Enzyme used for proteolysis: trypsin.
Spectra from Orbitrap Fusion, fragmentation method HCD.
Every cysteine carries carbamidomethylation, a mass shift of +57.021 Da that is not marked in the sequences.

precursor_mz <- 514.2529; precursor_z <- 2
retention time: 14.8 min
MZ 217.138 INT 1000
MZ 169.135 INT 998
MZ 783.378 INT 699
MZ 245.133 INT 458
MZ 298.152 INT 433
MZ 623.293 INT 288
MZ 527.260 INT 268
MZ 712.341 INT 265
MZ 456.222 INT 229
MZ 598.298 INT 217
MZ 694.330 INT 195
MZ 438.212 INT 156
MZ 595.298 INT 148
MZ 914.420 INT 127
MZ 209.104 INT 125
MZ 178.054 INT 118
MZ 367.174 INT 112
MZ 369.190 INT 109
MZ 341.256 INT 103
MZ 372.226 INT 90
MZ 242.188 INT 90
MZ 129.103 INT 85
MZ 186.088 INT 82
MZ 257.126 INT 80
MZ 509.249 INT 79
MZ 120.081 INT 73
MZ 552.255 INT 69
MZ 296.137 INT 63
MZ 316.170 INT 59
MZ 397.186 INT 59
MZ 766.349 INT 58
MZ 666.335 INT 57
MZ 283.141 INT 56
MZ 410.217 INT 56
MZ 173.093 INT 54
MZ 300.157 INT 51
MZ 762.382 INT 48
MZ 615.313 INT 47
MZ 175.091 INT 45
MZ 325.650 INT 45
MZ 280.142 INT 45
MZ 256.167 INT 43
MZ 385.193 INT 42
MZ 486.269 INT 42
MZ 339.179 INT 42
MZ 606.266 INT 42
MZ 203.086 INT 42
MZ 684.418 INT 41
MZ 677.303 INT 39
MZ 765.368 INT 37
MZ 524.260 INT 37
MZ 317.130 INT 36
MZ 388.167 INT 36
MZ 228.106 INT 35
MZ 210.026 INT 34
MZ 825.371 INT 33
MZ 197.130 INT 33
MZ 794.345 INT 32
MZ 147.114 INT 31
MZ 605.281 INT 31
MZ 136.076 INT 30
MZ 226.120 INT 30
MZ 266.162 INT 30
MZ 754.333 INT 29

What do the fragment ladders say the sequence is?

With a charge of 2+, the precursor at m/z 514.2529 amounts to 1026.491 Da as a neutral molecule.

Beginning at water plus a proton (19.018), read the y ions from the C-terminus:
y ion 298.152: +279.134 = a gap, left open
y ion 369.190: +71.038 = A
y ion 456.222: +87.032 = S
y ion 527.260: +71.038 = A
y ion 598.298: +71.038 = A
y ion 712.341: +114.043 = N
y ion 783.378: +71.037 = A
y ion 914.420: +131.042 = M
Delta (MH+ - last y): 113.08 = L/I

Take a proton (1.007) as the start and read the b series from the N-terminus:
b2 245.133: +244.126 = a gap that may be F + P, or L/I + M (this step gives no order)
b3 316.170: +71.037 = A

Putting the steps together: LMANAASA[279.134 Da]. This is not a full sequence. Each L may be isoleucine.

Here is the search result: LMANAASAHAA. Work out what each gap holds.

The gap of 279.134 is HAA, calculated 279.133.
Total: 1026.492 Da calculated, 1026.491 Da from the precursor.

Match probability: 99%
Fragment annotation:
ion	m/z
a2	217.138
y9	783.378
b2	245.133
y3	298.152
y6	527.260
y8	712.341
y5	456.222
y7	598.298
y8-H2O	694.330
y5-H2O	438.212
y10	914.420
internal-AH	209.104
internal-ASAH	367.174
y4	369.190
internal-AN	186.088
internal-ANA	257.126
y6-H2O	509.249
internal-SAH	296.137
b3	316.170
y9-NH3	766.349
internal-MA-CO	175.091
y3-H2O	280.142
internal-MA	203.086
y9-H2O	765.368
internal-MAN	317.130
internal-MANA	388.167